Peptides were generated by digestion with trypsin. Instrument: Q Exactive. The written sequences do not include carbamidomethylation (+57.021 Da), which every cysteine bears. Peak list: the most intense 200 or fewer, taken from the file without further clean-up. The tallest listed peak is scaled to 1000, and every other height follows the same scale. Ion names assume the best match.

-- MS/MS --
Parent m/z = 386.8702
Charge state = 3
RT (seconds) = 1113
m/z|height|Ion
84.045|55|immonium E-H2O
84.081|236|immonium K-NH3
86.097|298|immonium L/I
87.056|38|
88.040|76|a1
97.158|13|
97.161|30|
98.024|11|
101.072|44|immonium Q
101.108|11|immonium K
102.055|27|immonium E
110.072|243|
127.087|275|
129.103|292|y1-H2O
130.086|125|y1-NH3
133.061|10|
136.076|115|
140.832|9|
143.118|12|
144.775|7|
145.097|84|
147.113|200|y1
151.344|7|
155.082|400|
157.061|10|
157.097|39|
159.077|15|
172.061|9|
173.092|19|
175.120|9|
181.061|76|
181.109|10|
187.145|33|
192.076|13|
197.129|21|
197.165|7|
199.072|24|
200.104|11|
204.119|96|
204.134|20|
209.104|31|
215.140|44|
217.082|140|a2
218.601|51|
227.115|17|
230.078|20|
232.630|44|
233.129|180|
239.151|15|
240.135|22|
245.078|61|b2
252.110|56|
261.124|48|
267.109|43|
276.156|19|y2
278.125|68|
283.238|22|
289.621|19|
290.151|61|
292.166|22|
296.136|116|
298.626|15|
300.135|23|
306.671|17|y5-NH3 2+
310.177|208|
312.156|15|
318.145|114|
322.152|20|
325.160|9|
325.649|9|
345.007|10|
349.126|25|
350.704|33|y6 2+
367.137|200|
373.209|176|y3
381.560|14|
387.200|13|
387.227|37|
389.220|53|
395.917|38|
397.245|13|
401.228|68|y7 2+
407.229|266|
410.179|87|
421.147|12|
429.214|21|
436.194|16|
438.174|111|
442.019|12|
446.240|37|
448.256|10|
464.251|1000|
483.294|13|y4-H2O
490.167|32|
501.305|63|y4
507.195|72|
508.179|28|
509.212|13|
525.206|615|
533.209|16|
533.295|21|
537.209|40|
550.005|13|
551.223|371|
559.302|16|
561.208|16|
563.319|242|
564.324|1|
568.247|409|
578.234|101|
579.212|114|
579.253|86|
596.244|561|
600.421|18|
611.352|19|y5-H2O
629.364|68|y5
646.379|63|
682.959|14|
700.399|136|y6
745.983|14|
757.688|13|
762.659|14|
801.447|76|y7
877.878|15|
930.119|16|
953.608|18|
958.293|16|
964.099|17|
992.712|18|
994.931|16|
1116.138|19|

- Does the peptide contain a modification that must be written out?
  No, none.

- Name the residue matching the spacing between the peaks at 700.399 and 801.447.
  The gap comes to 101.048. The residue that fits is threonine (T), residue mass 101.048.

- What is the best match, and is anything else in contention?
  DEITAQKPEK (90%)
Likely co-fragmented peptide: SAHNDAVGPYK [z=3] - b2 159.077, b3 296.136, y2 310.177, y3 407.229, b4 410.179, y4 464.251, b5 525.206, y5 563.319, b6 596.244